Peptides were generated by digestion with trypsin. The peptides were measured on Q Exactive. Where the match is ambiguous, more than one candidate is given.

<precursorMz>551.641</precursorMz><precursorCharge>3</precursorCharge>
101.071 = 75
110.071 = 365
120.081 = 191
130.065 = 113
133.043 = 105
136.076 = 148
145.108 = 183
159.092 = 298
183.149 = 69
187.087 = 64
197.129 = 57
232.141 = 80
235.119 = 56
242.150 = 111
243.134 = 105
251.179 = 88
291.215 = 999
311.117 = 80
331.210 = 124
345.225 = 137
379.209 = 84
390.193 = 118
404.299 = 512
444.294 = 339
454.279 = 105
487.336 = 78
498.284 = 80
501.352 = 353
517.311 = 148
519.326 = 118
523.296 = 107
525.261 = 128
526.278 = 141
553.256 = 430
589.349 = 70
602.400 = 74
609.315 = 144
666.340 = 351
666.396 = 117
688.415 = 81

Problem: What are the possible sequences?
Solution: [+144.1021]-NMYIWAQTPIK[+144.1021]
ID confidence: 0.99
Not ruled out: -

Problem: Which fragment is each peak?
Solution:
imm(Q) 101.071
imm(Y) 136.076
tag ion 145.108
imm(W) 159.092
y3++ 251.179
y1+ 291.215
b2+ 390.193
y2+ 404.299
y3+ 501.352
a3+ 525.261
b3+ 553.256
y4+ 602.400
b4+ 666.340

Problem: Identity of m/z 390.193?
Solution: The ion b2+ accounts for m/z 390.193: the first 2 residues (NM), charge 1+.

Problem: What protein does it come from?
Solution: Epididymal protein 3B (Eddm3b, Q8K0E4), residues 94 to 104; it is shared, with other genes numbering 1.